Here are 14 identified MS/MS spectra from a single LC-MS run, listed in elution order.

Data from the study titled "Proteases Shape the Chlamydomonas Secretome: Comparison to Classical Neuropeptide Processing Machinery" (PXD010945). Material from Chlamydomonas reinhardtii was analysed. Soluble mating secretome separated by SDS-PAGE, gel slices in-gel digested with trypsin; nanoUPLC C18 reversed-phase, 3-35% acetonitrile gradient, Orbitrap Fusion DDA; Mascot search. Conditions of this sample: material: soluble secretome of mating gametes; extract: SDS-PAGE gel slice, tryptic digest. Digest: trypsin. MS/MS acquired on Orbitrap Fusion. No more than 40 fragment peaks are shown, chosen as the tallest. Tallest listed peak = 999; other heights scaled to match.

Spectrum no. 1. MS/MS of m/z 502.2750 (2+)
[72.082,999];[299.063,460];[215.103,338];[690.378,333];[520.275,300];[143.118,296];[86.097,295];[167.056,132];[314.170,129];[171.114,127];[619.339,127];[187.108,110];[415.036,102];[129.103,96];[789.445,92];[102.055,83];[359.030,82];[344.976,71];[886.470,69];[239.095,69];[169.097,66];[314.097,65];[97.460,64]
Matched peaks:
m/z 520.275: y5+
m/z 619.339: y6+
m/z 690.378: y7+
m/z 789.445: y8+
m/z 215.103: b2+
m/z 314.170: b3+
m/z 129.103: y1-H2O+
m/z 886.470: y9-H2O+
m/z 187.108: a2+
m/z 143.118: int(VA-CO)
m/z 171.114: int(VA)
m/z 72.082: imm. V
Peptide: VDVAVTGSQK
Confidence in the match: probable, 90%
Close rivals: n/a
Neutral mass: 1002.535 Da

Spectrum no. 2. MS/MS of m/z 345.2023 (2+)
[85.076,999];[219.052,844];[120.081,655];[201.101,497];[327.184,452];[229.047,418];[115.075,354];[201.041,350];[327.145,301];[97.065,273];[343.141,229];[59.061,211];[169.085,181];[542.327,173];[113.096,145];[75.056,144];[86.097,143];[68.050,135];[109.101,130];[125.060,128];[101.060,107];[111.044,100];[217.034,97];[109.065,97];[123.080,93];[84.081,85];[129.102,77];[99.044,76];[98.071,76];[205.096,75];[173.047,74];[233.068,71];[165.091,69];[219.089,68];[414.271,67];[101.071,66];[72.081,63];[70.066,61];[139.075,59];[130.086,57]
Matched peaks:
m/z 414.271: y4+
m/z 542.327: y6+
m/z 205.096: b2+
m/z 129.102: y1-H2O+
m/z 130.086: y1-NH3+
m/z 70.066: imm. P
m/z 84.081: imm. K-NH3
m/z 86.097: imm. L/I
m/z 120.081: imm. F
Peptide: FGAGPLK
Confidence in the match: probable, 90%
Close rivals: n/a
Neutral mass: 688.390 Da

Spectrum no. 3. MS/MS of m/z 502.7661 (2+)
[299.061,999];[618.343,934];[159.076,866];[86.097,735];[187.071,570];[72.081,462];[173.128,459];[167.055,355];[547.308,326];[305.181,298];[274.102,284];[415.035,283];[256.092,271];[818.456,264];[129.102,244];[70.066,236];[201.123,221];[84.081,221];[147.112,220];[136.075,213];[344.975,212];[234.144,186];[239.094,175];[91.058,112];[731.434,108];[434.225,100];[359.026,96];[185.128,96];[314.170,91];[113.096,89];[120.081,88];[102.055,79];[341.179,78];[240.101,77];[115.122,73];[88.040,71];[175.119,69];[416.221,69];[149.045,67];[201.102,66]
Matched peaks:
m/z 147.112: y1+
m/z 234.144: y2+
m/z 305.181: y3+
m/z 434.225: y4+
m/z 547.308: y5+
m/z 618.343: y6+
m/z 731.434: y7+
m/z 818.456: y8+
m/z 187.071: b2+
m/z 274.102: b3+
m/z 129.102: y1-H2O+
m/z 256.092: b3-H2O+
m/z 88.040: a1+
m/z 159.076: a2+
m/z 173.128: int(SI-CO)
m/z 185.128: int(IA)
m/z 201.123: int(SI)
m/z 314.170: int(ALE)
m/z 84.081: imm. K-NH3
m/z 86.097: imm. L/I
m/z 102.055: imm. E
Peptide: DASIALEASK
Confidence in the match: secure, 99%
Close rivals: n/a
Neutral mass: 1003.518 Da

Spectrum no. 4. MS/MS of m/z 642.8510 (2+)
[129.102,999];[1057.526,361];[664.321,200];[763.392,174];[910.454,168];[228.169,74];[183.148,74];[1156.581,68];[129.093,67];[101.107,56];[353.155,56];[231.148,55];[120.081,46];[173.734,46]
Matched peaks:
m/z 664.321: y6+
m/z 763.392: y7+
m/z 910.454: y8+
m/z 1057.526: y9+
m/z 1156.581: y10+
m/z 228.169: b2+
m/z 129.102: y1-H2O+
m/z 101.107: a1+
m/z 120.081: imm. F
Peptide: KVFFVTNNSTK
Confidence in the match: secure, 99%
Close rivals: n/a
Neutral mass: 1283.687 Da

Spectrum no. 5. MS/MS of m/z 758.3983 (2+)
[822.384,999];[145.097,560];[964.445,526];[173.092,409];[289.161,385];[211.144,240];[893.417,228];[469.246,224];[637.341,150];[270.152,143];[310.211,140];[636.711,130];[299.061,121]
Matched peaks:
m/z 289.161: y2+
m/z 822.384: y7+
m/z 893.417: y8+
m/z 964.445: y9+
m/z 637.341: y12++
m/z 211.144: int(PL)
m/z 310.211: int(PLV)
Peptide: LEPLVAAPHSPDNR
Confidence in the match: probable, 90%
Close rivals: n/a
Neutral mass: 1514.782 Da

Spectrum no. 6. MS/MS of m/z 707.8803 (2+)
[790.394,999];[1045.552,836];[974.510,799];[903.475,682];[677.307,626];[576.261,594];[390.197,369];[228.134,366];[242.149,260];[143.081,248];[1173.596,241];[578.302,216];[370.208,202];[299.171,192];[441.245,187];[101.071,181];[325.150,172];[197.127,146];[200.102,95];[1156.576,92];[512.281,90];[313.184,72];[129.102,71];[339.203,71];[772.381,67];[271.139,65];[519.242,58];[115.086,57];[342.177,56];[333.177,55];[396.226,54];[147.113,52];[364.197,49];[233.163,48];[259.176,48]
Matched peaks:
m/z 147.113: y1+
m/z 903.475: y9+
m/z 974.510: y10+
m/z 1045.552: y11+
m/z 200.102: b2+
m/z 299.171: b3+
m/z 370.208: b4+
m/z 441.245: b5+
m/z 512.281: b6+
m/z 129.102: y1-H2O+
m/z 101.071: a1+
m/z 242.149: int(AVA)
m/z 313.184: int(AVAA)
Peptide: QAVAAASALPATTDK
Confidence in the match: probable, 90%
Close rivals: n/a
Neutral mass: 1413.746 Da

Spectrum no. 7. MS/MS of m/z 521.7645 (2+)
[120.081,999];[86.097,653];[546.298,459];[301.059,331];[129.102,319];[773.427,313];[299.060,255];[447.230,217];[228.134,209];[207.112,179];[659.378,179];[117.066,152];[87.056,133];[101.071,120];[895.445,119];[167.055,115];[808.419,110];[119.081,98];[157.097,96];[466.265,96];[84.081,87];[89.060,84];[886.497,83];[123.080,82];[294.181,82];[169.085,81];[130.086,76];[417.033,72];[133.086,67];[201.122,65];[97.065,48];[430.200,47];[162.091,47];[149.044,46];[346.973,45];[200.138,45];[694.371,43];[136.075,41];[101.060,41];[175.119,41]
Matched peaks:
m/z 294.181: y2+
m/z 466.265: y4+
m/z 694.371: y6+
m/z 808.419: y7+
m/z 895.445: y8+
m/z 129.102: y1-H2O+
m/z 130.086: y1-NH3+
m/z 207.112: a2+
m/z 84.081: imm. K-NH3
m/z 86.097: imm. L/I
m/z 87.056: imm. N
m/z 120.081: imm. F
Peptide: FSNLDTAFK
Confidence in the match: secure, 99%
Close rivals: n/a
Neutral mass: 1041.514 Da

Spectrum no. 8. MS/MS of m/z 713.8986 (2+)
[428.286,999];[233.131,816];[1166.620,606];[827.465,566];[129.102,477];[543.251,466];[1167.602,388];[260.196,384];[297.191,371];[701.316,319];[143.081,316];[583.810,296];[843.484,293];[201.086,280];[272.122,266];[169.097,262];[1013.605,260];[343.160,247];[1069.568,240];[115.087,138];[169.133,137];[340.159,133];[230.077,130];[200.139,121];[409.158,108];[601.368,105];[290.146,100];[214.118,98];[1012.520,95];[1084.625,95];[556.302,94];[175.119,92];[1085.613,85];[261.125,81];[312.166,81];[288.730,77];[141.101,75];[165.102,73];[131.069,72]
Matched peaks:
m/z 260.196: y2+
m/z 428.286: y4+
m/z 843.484: y9+
m/z 1013.605: y11+
m/z 1084.625: y12+
m/z 143.081: b2+
m/z 214.118: b3+
m/z 343.160: b4+
m/z 1167.602: b14+
m/z 115.087: a2+
m/z 272.122: int(AAE)
m/z 297.191: int(PAK)
Peptide: AAAEAGLSTGGIPAKL
Confidence in the match: probable, 90%
Close rivals: n/a
Neutral mass: 1425.783 Da

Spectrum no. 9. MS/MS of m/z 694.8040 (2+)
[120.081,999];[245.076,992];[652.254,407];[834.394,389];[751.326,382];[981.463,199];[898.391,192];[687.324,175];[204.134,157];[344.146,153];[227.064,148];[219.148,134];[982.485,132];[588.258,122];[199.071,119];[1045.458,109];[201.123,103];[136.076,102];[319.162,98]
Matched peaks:
m/z 204.134: y2+
m/z 319.162: y3+
m/z 652.254: y6+
m/z 751.326: y7+
m/z 898.391: y8+
m/z 1045.458: y9+
m/z 245.076: b2+
m/z 344.146: b3+
m/z 588.258: y6-CH4SO+
m/z 687.324: y7-CH4SO+
m/z 834.394: y8-CH4SO+
m/z 981.463: y9-CH4SO+
m/z 227.064: b2-H2O+
m/z 120.081: imm. F
Peptide: EDVFFVDM(ox)ADGK
Confidence in the match: secure, 99%
Close rivals: n/a
Neutral mass: 1387.593 Da

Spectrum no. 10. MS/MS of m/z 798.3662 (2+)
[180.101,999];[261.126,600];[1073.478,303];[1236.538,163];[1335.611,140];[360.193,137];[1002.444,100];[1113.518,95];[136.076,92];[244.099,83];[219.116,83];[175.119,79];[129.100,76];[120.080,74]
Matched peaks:
m/z 1002.444: y8+
m/z 1073.478: y9+
m/z 1236.538: y10+
m/z 1335.611: y11+
m/z 261.126: b2+
m/z 360.193: b3+
m/z 129.100: y1-H2O+
m/z 120.080: imm. F
m/z 136.076: imm. Y
Peptide: LM(ox)VYASEYAEEFK
Confidence in the match: probable, 90%
Close rivals: n/a
Neutral mass: 1594.718 Da

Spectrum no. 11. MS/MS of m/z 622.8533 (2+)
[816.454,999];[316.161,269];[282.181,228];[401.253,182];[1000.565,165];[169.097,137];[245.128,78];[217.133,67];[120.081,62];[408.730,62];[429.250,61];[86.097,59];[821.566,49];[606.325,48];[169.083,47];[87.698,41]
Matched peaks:
m/z 606.325: y6+
m/z 816.454: y8+
m/z 408.730: y8++
m/z 1000.565: y10+
m/z 245.128: b2+
m/z 316.161: b3+
m/z 429.250: b4+
m/z 217.133: a2+
m/z 401.253: a4+
m/z 169.097: int(PA)
m/z 282.181: int(PAL)
m/z 86.097: imm. L/I
m/z 120.081: imm. F
Peptide: FPALPLSSSGLR
Confidence in the match: probable, 90%
Close rivals: n/a
Neutral mass: 1243.692 Da

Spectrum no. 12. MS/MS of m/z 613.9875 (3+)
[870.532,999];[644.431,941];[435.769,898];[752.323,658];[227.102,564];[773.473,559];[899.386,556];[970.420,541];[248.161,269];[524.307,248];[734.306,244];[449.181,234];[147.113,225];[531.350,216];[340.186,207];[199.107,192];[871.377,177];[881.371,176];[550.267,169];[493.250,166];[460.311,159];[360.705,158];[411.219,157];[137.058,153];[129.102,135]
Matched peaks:
m/z 147.113: y1+
m/z 248.161: y2+
m/z 460.311: y4+
m/z 531.350: y5+
m/z 644.431: y6+
m/z 773.473: y7+
m/z 870.532: y8+
m/z 435.769: y8++
m/z 752.323: b7+
m/z 899.386: b8+
m/z 970.420: b9+
m/z 129.102: y1-H2O+
m/z 449.181: b4-H2O+
m/z 734.306: b7-H2O+
m/z 881.371: b8-H2O+
m/z 199.107: int(PE-CO)
m/z 227.102: int(PE)
m/z 340.186: int(PEL)
m/z 524.307: int(PELAL)
Peptide: EAEHVEGFAPELALVTK
Confidence in the match: secure, 99%
Close rivals: n/a
Neutral mass: 1838.941 Da

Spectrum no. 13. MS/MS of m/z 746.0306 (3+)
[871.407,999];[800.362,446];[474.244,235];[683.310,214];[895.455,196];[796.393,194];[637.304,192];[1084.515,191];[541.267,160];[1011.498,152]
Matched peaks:
m/z 474.244: y4+
m/z 637.304: y5+
m/z 800.362: y6+
m/z 871.407: y7+
m/z 1084.515: y9+
m/z 683.310: b6+
m/z 796.393: b7+
m/z 895.455: b8+
m/z 541.267: b10++
Peptide: HGPYDILVDAANVAYYGQNR
Confidence in the match: probable, 90%
Close rivals: n/a
Neutral mass: 2235.070 Da

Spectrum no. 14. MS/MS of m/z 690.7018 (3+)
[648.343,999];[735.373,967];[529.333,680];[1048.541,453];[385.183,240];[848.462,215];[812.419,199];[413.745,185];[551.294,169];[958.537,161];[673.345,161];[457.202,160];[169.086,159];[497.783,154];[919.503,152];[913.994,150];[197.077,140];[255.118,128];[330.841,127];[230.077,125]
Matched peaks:
m/z 551.294: y5+
m/z 648.343: y6+
m/z 735.373: y7+
m/z 848.462: y8+
m/z 919.503: y9+
m/z 1048.541: y10+
m/z 812.419: b6+
Peptide: FPWRPQPLEALSPFTAGR
Confidence in the match: probable, 90%
Close rivals: n/a
Neutral mass: 2069.084 Da